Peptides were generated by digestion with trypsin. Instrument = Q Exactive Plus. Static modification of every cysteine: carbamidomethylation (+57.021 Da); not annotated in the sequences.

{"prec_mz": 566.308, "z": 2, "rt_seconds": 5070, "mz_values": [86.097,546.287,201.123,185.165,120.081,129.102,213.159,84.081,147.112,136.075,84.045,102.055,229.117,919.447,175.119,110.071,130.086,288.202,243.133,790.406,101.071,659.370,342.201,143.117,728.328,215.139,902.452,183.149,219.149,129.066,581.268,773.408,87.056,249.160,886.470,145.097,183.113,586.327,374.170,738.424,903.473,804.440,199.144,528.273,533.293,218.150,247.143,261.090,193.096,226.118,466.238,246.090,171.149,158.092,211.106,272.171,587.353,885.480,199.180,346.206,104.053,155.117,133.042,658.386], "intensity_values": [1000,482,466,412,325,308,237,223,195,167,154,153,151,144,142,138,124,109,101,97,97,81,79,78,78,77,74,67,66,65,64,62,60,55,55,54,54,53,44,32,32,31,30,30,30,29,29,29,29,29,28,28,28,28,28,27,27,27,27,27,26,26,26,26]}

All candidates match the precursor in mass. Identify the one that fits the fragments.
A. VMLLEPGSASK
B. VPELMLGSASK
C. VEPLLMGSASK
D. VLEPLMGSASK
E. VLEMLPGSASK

E = VLEMLPGSASK. Matches (b and y ions) = 3 for A, 1 for B, 2 for C, 5 for D and 8 for E.

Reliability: confident
Peak identities:
mz,ion
84.045,Imm-E-H2O
84.081,Imm-K-NH3
86.097,Imm-L/I
102.055,Imm-E
104.053,Imm-M
129.102,y1-H2O
130.086,y1-NH3
147.112,y1
185.165,a2
213.159,b2
215.139,int(LE-CO)
243.133,int(LE)
261.090,int(EM)
342.201,b3
374.170,int(LEM)
528.273,y6-H2O
546.287,y6
586.327,b5
659.370,y7
790.406,y8
919.447,y9